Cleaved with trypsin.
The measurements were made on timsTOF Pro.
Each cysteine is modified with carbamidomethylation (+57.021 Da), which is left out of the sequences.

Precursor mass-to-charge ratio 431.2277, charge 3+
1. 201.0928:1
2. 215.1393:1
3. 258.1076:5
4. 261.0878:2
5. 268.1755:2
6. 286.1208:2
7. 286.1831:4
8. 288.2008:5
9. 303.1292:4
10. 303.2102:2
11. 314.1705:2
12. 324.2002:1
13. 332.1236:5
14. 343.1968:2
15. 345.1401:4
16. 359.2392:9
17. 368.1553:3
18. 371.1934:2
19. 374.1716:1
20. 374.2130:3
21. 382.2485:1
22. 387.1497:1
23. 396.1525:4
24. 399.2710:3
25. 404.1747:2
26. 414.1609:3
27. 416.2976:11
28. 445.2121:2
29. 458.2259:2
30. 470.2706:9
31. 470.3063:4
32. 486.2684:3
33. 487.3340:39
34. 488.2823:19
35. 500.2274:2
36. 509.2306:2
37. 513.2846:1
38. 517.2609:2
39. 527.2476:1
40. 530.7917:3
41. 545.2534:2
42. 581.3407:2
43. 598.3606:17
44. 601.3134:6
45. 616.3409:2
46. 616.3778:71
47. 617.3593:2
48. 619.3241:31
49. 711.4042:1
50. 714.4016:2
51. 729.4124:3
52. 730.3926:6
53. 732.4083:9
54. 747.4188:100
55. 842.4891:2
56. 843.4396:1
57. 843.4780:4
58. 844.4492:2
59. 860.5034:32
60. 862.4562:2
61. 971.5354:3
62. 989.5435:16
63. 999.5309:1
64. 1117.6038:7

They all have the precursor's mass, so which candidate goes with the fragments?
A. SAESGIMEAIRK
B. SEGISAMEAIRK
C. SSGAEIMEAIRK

The answer is C. How many b and y ions does each candidate match? 8 for A, 7 for B and 12 for C.

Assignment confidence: 0.99
Peak labels: internal-GAE 258.11, internal-ME 261.09, y2-NH3 286.18, b4 303.13, y2 303.21, internal-AEI 314.17, internal-SGAE 345.14, internal-GAEI 371.19, internal-EIM 374.17, y6^2 374.21, y3-NH3 399.27, b5-H2O 414.16, y3 416.30, internal-AEIM 445.21, internal-EAIR 470.27, y4-NH3 470.31, y8-H2O^2 486.27, y4 487.33, a6 517.26, b6-H2O 527.25, y9^2 530.79, b6 545.25, y5-H2O 598.36, y5 616.38, y6-H2O 729.41, y6-NH3 730.39, y6 747.42, y7-H2O 842.49, y7-NH3 843.48, y7 860.50, y8-H2O 971.54, y8 989.54, y10 1117.60